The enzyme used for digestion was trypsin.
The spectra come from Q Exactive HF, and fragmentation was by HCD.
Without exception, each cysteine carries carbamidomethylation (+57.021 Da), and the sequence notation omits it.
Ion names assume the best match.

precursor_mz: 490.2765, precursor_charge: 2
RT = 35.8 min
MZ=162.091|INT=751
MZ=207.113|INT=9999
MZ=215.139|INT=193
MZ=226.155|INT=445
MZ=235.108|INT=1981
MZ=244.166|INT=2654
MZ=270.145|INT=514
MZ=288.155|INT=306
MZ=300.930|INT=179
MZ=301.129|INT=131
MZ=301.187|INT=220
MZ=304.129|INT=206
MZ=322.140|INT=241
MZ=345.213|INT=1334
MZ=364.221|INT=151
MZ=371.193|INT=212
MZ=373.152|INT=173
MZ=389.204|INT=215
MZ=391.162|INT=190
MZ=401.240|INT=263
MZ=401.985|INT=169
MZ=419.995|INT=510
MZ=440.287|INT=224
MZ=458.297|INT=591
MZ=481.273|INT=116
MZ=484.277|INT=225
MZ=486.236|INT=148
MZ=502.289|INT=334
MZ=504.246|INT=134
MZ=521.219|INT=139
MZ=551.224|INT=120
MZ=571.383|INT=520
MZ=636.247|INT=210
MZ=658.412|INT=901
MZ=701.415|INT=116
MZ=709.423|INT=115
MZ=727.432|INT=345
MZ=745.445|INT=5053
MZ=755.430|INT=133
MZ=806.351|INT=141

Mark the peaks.
244.166,y2 +PK
345.213,y3 +T
458.297,y4 +I
571.383,y5 +I
658.412,y6 +S
745.445,y7 +S
235.108,b2 +SF
322.140,b3 +S
226.155,y2-H2O
440.287,y4-H2O
727.432,y7-H2O
364.221,y7-H2O++
304.129,b3-H2O
391.162,b4-H2O
504.246,b5-H2O
207.113,a2
481.273,precursor-H2O++
215.139,int(IT)
270.145,int(SSI-H2O)
288.155,int(SSI)
401.240,int(SSII)

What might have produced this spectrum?
1. SFSSIITPK | almost certain, 99%